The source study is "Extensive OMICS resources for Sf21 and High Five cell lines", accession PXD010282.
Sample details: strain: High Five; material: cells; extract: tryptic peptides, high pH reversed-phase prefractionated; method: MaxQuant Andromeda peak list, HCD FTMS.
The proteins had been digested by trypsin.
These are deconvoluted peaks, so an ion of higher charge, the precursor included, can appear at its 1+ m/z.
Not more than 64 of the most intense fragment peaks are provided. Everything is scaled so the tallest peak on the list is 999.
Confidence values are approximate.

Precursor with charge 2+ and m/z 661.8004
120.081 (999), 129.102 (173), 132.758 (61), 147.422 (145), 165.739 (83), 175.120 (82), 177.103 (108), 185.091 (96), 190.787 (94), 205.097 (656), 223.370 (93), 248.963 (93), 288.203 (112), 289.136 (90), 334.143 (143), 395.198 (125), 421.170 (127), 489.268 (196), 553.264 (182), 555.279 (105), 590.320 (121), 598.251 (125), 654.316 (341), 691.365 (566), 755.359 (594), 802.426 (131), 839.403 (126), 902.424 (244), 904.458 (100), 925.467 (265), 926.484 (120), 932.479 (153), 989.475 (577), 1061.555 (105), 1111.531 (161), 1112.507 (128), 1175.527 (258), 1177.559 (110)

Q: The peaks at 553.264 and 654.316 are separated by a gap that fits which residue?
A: For a gap of 101.052, the match is threonine (T), with residue mass 101.048.

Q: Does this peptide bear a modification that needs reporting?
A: Yes (oxidation on M11).

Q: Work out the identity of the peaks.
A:
395.198	y3 +TM(ox)K
553.264	y5 +GT
654.316	y6 +T
755.359	y7 +T
902.424	y8 +F
989.475	y9 +S
1175.527	y11 +GE
205.097	b2 +FG
334.143	b3 +E
421.170	b4 +S
129.102	y1-H2O
489.268	y5-CH4SO
590.320	y6-CH4SO
691.365	y7-CH4SO
925.467	y9-CH4SO
1111.531	y11-CH4SO
177.103	a2
120.081	immonium F

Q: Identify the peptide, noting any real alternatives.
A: FGESFTTGTTM(ox)K
Probability: 99%

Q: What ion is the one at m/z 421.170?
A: Identity of m/z 421.170: b4 - the first 4 residues (FGES), charge 1+.

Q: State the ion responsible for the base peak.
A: m/z 120.081 = immonium F; the immonium ion of phenylalanine.

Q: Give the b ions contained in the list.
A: b2, b3 and b4.